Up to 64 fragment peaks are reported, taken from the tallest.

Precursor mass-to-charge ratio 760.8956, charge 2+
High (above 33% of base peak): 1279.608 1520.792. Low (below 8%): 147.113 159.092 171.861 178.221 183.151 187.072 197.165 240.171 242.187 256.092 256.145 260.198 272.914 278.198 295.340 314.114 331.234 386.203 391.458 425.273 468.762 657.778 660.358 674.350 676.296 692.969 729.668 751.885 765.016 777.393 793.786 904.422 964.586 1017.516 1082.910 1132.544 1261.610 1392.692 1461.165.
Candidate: KIFDIDEAEEAIK
Reliability: 99%
Mass error: -0.2 ppm
Matched intensity: 78%
Taxon: Mus musculus
Peak annotations: 147.11 y1; 260.20 y2; 331.23 y3; 660.36 y6; 904.42 y8; 1017.52 y9; 1132.54 y10; 1279.61 y11; 1392.69 y12; 242.19 b2; 1261.61 b11; 386.20 y7-18^2; 751.89 precursor-18^2; 1520.79 precursor

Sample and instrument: The biological material was derived from Mus musculus. Recorded for this sample: material: RNA pull-down eluate from differentiated neuronal cell lysate; extract: desthiobiotinylated RNA affinity purification. Enzymatic digestion was performed using trypsin. Data acquired on Q Exactive HF. The software merged each recognised isotope cluster into one peak at charge 1.